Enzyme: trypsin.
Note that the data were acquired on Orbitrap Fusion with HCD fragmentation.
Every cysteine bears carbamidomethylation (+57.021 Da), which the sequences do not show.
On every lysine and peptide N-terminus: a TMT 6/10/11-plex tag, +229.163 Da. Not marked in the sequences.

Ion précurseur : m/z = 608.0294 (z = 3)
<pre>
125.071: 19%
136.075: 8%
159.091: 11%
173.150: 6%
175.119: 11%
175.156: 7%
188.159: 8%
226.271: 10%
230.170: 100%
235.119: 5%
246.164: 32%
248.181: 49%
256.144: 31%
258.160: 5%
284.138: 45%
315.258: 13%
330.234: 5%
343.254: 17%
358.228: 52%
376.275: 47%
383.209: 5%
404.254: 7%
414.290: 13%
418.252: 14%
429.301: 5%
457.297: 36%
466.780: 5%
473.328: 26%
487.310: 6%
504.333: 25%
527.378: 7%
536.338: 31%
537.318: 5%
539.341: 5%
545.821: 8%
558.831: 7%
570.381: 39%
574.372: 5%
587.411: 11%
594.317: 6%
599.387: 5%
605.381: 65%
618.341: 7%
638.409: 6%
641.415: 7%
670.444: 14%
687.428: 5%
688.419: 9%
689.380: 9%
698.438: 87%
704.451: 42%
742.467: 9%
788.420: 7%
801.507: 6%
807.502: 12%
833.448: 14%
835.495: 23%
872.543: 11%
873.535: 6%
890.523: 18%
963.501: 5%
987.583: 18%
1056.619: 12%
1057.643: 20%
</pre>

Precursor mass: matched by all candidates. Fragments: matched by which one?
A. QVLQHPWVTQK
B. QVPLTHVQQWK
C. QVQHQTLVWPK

Answer: A

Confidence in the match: 99%
Annotated peaks: 159.09 (Imm-W), 230.17 (cleaved tag), 235.12 (internal HP), 256.14 (internal PW-CO), 284.14 (internal PW), 330.23 (a1), 358.23 (b1), 376.28 (y1), 383.21 (internal PWV), 418.25 (b5^2), 429.30 (a2), 457.30 (b2), 466.78 (b6^2), 487.31 (y2-NH3), 504.33 (y2), 570.38 (b3), 605.38 (y3), 618.34 (y8-NH3^2), 670.44 (a4), 687.43 (y4-NH3), 698.44 (b4), 704.45 (y4), 807.50 (a5), 835.50 (b5), 890.52 (y5), 987.58 (y6)